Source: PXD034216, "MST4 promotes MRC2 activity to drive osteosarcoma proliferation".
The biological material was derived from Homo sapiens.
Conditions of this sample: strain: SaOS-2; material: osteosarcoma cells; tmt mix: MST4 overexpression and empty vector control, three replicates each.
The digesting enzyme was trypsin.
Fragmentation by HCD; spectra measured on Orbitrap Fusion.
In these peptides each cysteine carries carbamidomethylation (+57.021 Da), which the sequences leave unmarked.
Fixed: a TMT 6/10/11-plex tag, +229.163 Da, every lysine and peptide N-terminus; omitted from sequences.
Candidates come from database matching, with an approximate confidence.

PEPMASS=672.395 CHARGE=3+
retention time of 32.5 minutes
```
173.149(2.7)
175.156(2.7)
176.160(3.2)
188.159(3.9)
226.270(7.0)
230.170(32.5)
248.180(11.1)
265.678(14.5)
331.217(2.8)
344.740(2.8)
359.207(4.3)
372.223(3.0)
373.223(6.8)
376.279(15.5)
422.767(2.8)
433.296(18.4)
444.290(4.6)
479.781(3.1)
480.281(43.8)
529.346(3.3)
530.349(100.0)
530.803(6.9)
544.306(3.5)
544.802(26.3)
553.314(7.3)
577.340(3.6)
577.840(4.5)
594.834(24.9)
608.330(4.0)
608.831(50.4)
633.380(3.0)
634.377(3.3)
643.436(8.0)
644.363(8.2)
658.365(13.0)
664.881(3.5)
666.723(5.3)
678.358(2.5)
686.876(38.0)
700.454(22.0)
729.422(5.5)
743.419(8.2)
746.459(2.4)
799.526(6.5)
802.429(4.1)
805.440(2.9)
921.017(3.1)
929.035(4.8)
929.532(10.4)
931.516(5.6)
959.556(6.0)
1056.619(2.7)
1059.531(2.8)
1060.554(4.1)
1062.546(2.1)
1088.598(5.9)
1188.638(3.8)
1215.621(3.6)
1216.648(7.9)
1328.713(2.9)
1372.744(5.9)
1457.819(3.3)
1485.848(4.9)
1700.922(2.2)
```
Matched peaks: 376.279: y1 | 433.296: y2 | 530.349: y3 | 265.678: y3^2 | 643.436: y4 | 700.454: y5 | 799.526: y6 | 1056.619: y8 | 422.767: b3^2 | 959.556: b4 | 480.281: b4^2 | 1088.598: b5 | 544.802: b5^2 | 1216.648: b6 | 608.831: b6^2 | 658.365: b7^2 | 1372.744: b8 | 686.876: b8^2 | 743.419: b9^2 | 678.358: b8-NH3^2 | 331.217: a1 | 666.723: precursor-NH3^3 | 230.170: tag ion
Peptide: EKQDEQVGLPGK (0.99)
Modifications: only the fixed ones | Monoisotopic mass: 2014.1667 Da | Source protein: DNA topoisomerase 2-alpha (TOP2A, P11388) | Residues: 1185-1196 | Neutral mass: 2014.163 Da